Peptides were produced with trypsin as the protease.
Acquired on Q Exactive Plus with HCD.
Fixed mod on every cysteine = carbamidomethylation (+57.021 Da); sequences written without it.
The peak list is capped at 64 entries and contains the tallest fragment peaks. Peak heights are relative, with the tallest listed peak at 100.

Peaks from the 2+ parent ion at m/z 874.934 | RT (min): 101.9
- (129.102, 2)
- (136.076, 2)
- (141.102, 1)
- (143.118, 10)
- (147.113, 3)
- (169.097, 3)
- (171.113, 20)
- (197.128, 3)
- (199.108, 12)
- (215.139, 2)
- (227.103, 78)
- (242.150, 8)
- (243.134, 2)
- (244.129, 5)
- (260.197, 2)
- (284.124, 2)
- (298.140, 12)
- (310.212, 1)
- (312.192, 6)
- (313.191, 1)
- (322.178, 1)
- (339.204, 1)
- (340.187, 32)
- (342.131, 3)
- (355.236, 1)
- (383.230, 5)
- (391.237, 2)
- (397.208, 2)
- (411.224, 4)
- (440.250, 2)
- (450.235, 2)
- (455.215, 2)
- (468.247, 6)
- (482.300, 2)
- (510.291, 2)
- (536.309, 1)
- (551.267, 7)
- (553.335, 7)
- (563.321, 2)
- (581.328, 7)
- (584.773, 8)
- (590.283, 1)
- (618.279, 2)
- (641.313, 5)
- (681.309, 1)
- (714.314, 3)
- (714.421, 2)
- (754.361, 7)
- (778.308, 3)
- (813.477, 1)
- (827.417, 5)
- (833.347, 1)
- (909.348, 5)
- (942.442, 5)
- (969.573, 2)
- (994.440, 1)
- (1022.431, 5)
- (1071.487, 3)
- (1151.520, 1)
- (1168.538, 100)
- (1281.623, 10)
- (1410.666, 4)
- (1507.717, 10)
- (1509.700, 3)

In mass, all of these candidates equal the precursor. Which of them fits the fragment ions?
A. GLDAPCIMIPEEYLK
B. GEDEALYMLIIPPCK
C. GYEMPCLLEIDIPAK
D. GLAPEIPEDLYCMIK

D = GLAPEIPEDLYCMIK. How many b and y ions does each candidate match? 3 for A, 3 for B, 1 for C and 19 for D.

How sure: near certain, 99%
Peak identities:
* 129.102 = y1-H2O
* 136.076 = immonium Y
* 141.102 = internal-AP-CO
* 143.118 = a2
* 147.113 = y1
* 169.097 = internal-AP
* 171.113 = b2
* 199.108 = internal-PE-CO
* 215.139 = internal-EI-CO
* 227.103 = internal-PE
* 242.150 = b3
* 243.134 = internal-EI
* 260.197 = y2
* 298.140 = internal-APE
* 322.178 = internal-PEI-H2O
* 339.204 = b4
* 340.187 = internal-PEI
* 342.131 = internal-PED
* 391.237 = y3
* 411.224 = internal-LAPE
* 440.250 = a5
* 450.235 = b5-H2O
* 455.215 = internal-IPED
* 468.247 = b5
* 551.267 = y4
* 553.335 = a6
* 563.321 = b6-H2O
* 581.328 = b6
* 584.773 = y9++
* 618.279 = internal-PEDLY
* 641.313 = y10++
* 681.309 = internal-PEIPED
* 754.361 = y12++
* 778.308 = internal-PEDLYC
* 827.417 = y6
* 942.442 = y7
* 1071.487 = y8
* 1151.520 = y9-NH3
* 1168.538 = y9
* 1281.623 = y10
* 1410.666 = y11
* 1507.717 = y12